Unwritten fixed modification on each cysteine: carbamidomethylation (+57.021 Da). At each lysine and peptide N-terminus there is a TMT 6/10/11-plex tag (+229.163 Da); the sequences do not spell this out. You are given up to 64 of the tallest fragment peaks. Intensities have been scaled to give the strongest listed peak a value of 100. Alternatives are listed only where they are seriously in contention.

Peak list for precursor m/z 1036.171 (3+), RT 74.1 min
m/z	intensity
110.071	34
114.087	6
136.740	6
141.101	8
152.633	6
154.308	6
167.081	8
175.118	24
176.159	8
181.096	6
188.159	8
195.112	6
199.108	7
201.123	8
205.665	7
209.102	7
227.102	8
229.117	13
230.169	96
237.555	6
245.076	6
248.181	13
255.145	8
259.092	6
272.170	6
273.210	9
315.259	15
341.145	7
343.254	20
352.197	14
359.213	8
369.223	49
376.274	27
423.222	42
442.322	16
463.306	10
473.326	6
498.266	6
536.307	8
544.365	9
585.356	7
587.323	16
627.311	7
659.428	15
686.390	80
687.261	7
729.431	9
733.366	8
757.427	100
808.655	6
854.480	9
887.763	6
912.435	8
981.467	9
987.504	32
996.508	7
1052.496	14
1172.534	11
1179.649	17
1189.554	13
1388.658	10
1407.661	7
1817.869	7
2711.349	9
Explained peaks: y1 = 175.118; y2 = 272.170; y3 = 369.223; y4 = 498.266; y5 = 627.311; y8 = 912.435; b1 = 343.254; b2 = 442.322; b4 = 686.390; b5 = 757.427; b6 = 854.480; b9 = 1179.649; y2-NH3 = 255.145; y3-NH3 = 352.197; y9-H3PO4 = 981.467; y10-H3PO4 = 1052.496; y11-H3PO4 = 1189.554; y13-H3PO4 = 1388.658; a1 = 315.259; a5 = 729.431; internal-PP = 195.112; internal-EP-CO = 199.108; internal-VE-CO = 201.123; internal-HA = 209.102; internal-EP = 227.102; internal-VE = 229.117; internal-ED = 245.076; internal-EE = 259.092; internal-PPID = 423.222; internal-PPIDL = 536.307; imm(H) = 110.071; whole tag = 230.169
Plausible peptides:
#1 IVEDAPPIDLQAEAQHAS[Phospho]GEVEEPPR (high, 99%)
Modified residues: phosphorylation on S18; Explained intensity: 69%; Cleavages seen: 12 of 25; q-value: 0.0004; Observed mass: 3105.491 Da; Residues the ladder does not order: E3-D4, P7-D9, L10-S18, G19-V21

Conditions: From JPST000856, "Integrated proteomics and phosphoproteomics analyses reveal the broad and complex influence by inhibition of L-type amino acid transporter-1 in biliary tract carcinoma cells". The sample analysed here came from Homo sapiens. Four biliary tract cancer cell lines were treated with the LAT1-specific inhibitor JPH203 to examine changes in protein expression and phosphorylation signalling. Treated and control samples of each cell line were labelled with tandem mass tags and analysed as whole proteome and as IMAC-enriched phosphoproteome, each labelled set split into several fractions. Digestion was done with trypsin. Recorded on Q Exactive.